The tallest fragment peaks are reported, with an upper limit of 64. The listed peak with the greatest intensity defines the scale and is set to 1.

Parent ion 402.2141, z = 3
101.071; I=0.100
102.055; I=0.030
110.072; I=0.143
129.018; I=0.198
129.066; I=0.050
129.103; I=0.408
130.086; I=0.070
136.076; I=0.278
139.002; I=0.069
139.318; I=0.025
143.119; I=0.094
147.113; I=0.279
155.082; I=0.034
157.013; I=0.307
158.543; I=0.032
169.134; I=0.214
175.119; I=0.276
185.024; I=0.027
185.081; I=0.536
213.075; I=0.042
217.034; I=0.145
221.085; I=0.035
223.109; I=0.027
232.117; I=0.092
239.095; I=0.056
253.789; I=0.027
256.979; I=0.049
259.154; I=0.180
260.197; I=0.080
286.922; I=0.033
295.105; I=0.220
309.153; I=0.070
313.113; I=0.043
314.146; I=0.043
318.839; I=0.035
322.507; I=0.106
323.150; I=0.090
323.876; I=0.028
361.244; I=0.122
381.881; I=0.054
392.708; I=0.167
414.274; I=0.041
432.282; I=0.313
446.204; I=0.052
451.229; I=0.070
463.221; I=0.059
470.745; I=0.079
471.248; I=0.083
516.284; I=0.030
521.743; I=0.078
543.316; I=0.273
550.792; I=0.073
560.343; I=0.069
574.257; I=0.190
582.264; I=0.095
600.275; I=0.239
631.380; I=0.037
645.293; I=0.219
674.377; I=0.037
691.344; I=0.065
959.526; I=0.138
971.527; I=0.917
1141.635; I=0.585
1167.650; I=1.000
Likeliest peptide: SSRDQAQATLK [0.99]
Modified residues: none | Chemical formula: C48H85N17O19 | Cleavages seen: 7 of 10 | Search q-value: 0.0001 | Protein match: UPF0194 membrane protein YbhG (ybhG, Q8X7Y9) | Protein's organism: Escherichia coli | Observed mass: 1203.620 Da | Stretches of unproven order: S1-D4
Assigned peaks: y1 (147.113), y2 (260.197), y3 (361.244), y4 (432.282), y5 (560.343), y6 (631.380), b4 (446.204), b5 (574.257), b6 (645.293), b6++ (323.150), y1-H2O (129.103), y1-NH3 (130.086), y4-H2O (414.274), y5-NH3 (543.316), y10-NH3++ (550.792), b3-NH3 (314.146), immonium Q (101.071)

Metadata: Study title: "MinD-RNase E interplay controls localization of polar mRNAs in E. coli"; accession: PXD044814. Species sampled: Escherichia coli. Digestion enzyme: trypsin. Instrument = Q Exactive Plus. Fragments with a clear isotope pattern were recalculated as singly charged ions.